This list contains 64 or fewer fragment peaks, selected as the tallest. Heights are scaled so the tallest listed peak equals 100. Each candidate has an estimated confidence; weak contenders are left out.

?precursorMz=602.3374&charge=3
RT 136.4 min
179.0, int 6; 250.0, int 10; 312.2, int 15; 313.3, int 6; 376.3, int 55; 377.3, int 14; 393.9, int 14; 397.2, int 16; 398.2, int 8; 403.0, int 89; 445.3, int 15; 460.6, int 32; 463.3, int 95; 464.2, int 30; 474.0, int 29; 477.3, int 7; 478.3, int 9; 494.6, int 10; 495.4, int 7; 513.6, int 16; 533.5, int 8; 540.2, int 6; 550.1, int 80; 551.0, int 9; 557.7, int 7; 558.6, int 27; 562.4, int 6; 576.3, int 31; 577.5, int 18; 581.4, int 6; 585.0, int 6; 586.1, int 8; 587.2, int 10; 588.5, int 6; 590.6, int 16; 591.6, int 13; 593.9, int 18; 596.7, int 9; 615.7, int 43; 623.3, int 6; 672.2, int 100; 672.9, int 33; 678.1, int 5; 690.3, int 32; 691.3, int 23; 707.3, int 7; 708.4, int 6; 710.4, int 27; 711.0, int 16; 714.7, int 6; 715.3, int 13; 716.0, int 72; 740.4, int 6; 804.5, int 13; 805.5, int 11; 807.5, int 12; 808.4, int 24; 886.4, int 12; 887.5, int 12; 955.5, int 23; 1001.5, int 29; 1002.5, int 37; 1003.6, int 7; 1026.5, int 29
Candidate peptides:
* (+229.16)-M(+15.99)AELPVDPMLSK(+229.16)	confident, 99%
Formula: C74[13C]8H139N15[15N]2O23S2; Theoretical neutral mass: 1803.9880 Da; Precursor mass error: +1.3 ppm; Share of listed intensity explained: 51%; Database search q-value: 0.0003; Protein's organism: Homo sapiens; Precursor neutral mass: 1803.990 Da; Order not fixed by the main ion series: M1-L4, P5-V6
Interpreted peaks: 376.3 (y1), 463.3 (y2), 576.3 (y3), 804.5 (y5), 403.0 (y5++), 460.6 (y6++), 558.6 (y8++), 690.3 (b4), 886.4 (b6), 1001.5 (b7), 550.1 (b8++), 615.7 (b9++), 672.2 (b10++), 445.3 (y2-H2O), 715.3 (b11++ or y11++), 464.2 (y2 iso1)

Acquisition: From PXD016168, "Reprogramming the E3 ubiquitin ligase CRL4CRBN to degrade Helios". organism=Homo sapiens. Conditions of this sample: run type: fraction series; strain: Jurkat; material: cells; health: T-cell acute lymphoblastic leukemia cell line; time: 4 hours; tmt channels: vehicle (DMSO) x3, ALV1 1 µM, ALV2 1 µM; fraction: 5. Digestion: trypsin. MS/MS on Orbitrap Fusion Lumos, fragmentation by CID. The fragment scans are low resolution (about ±0.5 m/z).